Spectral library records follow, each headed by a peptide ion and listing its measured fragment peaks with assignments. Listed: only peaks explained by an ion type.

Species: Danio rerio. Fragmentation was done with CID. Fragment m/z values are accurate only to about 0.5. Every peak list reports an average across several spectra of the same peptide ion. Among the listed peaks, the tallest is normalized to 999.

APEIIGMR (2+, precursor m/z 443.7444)
169.0 99 b2
298.2 165 b3
306.2 73 y2
363.2 879 y3
364.2 158 y3 M+1
393.2 56 b4-H2O
408.2 999 y7^2
411.2 237 b4
412.2 64 b4 M+1
434.8 89 prec-H2O^2
476.4 700 y4
477.4 178 y4 M+1
506.4 49 b5-H2O
524.4 205 b5
525.4 72 b5 M+1
589.4 487 y5
590.4 154 y5 M+1
700.4 61 y6-H2O
712.4 48 b7
718.4 476 y6
719.4 194 y6 M+1
Estimated probability: 0.99

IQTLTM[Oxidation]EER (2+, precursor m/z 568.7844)
242.0 125 b2
304.2 44 y2
325.2 24 b3-H2O
343.2 47 b3
433.2 42 y3
438.2 22 b4-H2O
439.2 110 b4-NH3 or y7-H2O^2
456.4 21 b4
539.4 24 b5-H2O
559.8 999 prec-H2O^2
580.4 37 y4
681.4 140 y5
704.4 20 b6
794.4 132 y6
795.4 51 y6 M+1
815.4 28 b7-H2O
833.4 18 b7
877.4 82 y7-H2O
895.4 513 y7
896.4 250 y7 M+1
Estimated probability: 0.99

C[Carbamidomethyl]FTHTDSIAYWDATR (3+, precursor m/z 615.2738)
441.4 404 y7^2
462.0 637 y4
463.0 241 y4 M+1
517.0 552 b9^2
598.6 515 b10^2
609.4 772 prec-H2O^3
648.0 999 y5
649.0 448 y5 M+1
692.0 369 b11^2
784.6 306 b13^2
811.2 636 y6
812.2 383 y6 M+1
849.2 176 b7
882.2 426 y7
883.2 188 y7 M+1
962.2 260 b8
1033.2 219 b9
Estimated probability: 0.99

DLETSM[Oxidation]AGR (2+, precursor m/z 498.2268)
201.0 226 a2
229.0 198 b2
303.2 148 y3
358.2 163 b3
359.2 41 b3 M+1
375.2 91 y7-H2O^2
384.2 107 y7^2
450.2 110 y4
451.4 39 y4 M+1
459.2 107 b4
489.2 999 prec-H2O^2
528.2 47 b5-H2O
537.4 182 y5
638.4 495 y6
639.4 120 y6 M+1
693.4 68 b6
749.4 44 y7-H2O
767.4 351 y7
768.4 118 y7 M+1
Estimated probability: 0.99

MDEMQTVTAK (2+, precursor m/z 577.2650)
218.2 211 y2
247.0 519 b2
319.2 820 y3
376.2 530 b3
418.4 250 y4
507.4 730 b4
508.4 243 b4 M+1
519.4 890 y5
520.4 227 y5 M+1
568.4 999 prec-H2O^2
635.4 191 b5
647.4 732 y6
648.4 302 y6 M+1
778.4 842 y7
779.4 309 y7 M+1
817.4 277 b7-H2O
835.4 240 b7
907.6 761 y8
908.6 376 y8 M+1
1022.6 304 y9
1023.6 156 y9 M+1
Estimated probability: 0.99